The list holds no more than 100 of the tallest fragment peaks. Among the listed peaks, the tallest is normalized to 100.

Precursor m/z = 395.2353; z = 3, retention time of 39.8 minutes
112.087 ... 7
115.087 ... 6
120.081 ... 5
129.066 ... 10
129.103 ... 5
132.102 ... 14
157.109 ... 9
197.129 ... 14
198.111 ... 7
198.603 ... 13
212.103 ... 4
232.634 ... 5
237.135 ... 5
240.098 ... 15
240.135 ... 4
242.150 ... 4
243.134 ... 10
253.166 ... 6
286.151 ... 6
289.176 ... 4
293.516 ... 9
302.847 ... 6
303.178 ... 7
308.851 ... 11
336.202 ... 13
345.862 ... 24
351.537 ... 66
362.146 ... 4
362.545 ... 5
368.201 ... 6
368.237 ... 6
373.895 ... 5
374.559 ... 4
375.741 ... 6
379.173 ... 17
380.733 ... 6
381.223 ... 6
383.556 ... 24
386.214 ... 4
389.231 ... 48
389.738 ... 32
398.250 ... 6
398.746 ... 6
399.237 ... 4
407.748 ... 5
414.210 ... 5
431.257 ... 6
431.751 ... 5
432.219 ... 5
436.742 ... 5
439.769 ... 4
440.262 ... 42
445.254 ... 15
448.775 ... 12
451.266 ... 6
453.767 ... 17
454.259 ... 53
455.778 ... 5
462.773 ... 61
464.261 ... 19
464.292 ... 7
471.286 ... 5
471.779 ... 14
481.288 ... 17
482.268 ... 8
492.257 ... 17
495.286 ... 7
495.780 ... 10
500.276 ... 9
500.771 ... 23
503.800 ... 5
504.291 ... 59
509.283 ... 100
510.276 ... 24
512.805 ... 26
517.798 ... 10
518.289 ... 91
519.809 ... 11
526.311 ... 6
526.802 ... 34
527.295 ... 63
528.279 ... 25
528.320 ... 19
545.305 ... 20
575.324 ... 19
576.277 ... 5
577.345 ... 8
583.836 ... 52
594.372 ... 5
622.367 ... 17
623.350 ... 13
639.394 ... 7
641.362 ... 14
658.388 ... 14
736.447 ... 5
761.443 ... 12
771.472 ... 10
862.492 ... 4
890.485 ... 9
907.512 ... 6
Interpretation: QQRLIREQI [firm]
Molecular formula: C50H90N18O15
Calculated monoisotopic mass: 1182.6833 Da
Precursor mass error: +0.6 ppm
Explained intensity: 49%
Cleavages seen: 8 of 8
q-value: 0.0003
Species: Homo sapiens
Precursor neutral mass: 1182.684 Da
Residues whose order the peaks leave open: none
Labelled peaks: 509.28 is b4-NH3, 518.29 is b8-NH3++, 527.30 is y4-H2O, 462.77 is b7++, 454.26 is b7-NH3++, 389.23 is parent-H2O+++, 526.80 is b8++, 389.74 is b6-NH3++, 528.28 is y4-NH3, 545.31 is y4, 528.32 is y8++, 622.37 is b5-NH3, 453.77 is b7-H2O++, 240.10 is b2-NH3, 132.10 is y1, 658.39 is y5, 641.36 is y5-NH3, 198.60 is b3-NH3++, 519.81 is y8-NH3++, 517.80 is b8-H2O++, 243.13 is y2-NH3, 771.47 is y6, 198.11 is b3-H2O++, 112.09 is R-NH3 immonium, 639.39 is b5, 464.29 is y7++, 286.15 is int RE, 526.31 is b4, 907.51 is b7-NH3, 381.22 is int IRE-H2O, 398.25 is b6++, 414.21 is int REQ, 455.78 is y7-NH3++, 399.24 is int IRE, 242.15 is y2-H2O

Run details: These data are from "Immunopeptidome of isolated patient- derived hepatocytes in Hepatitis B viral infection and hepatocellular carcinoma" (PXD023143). The specimen is from Homo sapiens. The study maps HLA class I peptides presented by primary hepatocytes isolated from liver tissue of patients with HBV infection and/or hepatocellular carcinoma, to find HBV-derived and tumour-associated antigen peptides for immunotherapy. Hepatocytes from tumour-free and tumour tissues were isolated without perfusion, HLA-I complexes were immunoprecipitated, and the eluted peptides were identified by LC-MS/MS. Recorded for this sample: extract: HLA-I bound peptides (immunoprecipitation). The peptides were analyzed without enzymatic digestion. Acquired on Orbitrap Fusion Lumos with HCD.